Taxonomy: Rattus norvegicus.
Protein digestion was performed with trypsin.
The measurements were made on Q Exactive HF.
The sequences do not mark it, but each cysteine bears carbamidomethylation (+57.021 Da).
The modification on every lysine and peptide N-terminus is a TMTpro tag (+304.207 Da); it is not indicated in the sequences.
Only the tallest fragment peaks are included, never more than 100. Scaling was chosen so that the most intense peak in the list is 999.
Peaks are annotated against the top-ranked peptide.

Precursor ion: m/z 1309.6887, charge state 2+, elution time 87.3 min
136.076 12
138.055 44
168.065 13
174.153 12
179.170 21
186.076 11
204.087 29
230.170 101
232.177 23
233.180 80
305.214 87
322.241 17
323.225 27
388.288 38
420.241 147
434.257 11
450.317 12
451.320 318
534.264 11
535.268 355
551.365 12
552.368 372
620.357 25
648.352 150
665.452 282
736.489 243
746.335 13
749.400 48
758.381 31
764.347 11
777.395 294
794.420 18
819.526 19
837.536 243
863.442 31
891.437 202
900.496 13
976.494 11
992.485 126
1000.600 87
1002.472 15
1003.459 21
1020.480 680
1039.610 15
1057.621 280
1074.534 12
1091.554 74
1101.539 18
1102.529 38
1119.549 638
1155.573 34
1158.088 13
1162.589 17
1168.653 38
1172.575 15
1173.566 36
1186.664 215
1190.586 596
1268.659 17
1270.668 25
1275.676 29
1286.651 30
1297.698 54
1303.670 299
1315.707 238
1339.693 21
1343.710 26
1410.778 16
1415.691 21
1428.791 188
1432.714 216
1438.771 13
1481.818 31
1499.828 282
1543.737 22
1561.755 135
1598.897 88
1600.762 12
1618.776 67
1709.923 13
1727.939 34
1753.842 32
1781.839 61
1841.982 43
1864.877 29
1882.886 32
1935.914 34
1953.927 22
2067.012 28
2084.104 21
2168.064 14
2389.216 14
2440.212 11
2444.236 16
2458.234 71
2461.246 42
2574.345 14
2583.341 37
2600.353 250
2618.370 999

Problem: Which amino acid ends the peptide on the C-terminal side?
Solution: Lysine, symbol K.

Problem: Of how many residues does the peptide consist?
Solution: 18 residues in total.

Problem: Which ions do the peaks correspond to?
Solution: {"451.320": "y1", "552.368": "y2", "665.452": "y3", "736.489": "y4", "837.536": "y5", "1000.600": "y6", "1057.621": "y7", "1186.664": "y8", "1315.707": "y9", "1428.791": "y10", "1499.828": "y11", "1598.897": "y12", "1727.939": "y13", "1841.982": "y14", "2084.104": "y16", "420.241": "b1", "535.268": "b2", "648.352": "b3", "777.395": "b4", "891.437": "b5", "1020.480": "b6", "1119.549": "b7", "1190.586": "b8", "1303.670": "b9", "1432.714": "b10", "1561.755": "b11", "1618.776": "b12", "1781.839": "b13", "1882.886": "b14", "1953.927": "b15", "2067.012": "b16", "2168.064": "b17", "819.526": "y5-18", "1039.610": "y7-18", "1168.653": "y8-18", "1297.698": "y9-18", "1410.778": "y10-18", "1481.818": "y11-18", "1709.923": "y13-18", "1091.554": "y17-17^2", "1002.472": "b6-18", "1003.459": "b6-17", "1101.539": "b7-18", "1102.529": "b7-17", "1172.575": "b8-18", "1173.566": "b8-17", "1286.651": "b9-17", "1415.691": "b10-17", "1543.737": "b11-18", "1600.762": "b12-18", "1864.877": "b14-18", "1935.914": "b15-18", "620.357": "a3", "749.400": "a4", "863.442": "a5", "992.485": "a6", "1162.589": "a8", "1275.676": "a9", "1753.842": "a13", "2618.370": "precursor", "136.076": "immonium Y", "305.214": "whole tag"}

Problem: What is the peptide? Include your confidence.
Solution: DDLENEVALEEGYTALTK (confidence 99%)

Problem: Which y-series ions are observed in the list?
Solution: y1, y2, y3, y4, y5, y6, y7, y8, y9, y10, y11, y12, y13, y14 and y16.

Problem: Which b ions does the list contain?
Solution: b1, b2, b3, b4, b5, b6, b7, b8, b9, b10, b11, b12, b13, b14, b15, b16 and b17.

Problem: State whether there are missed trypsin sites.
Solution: No missed cleavages.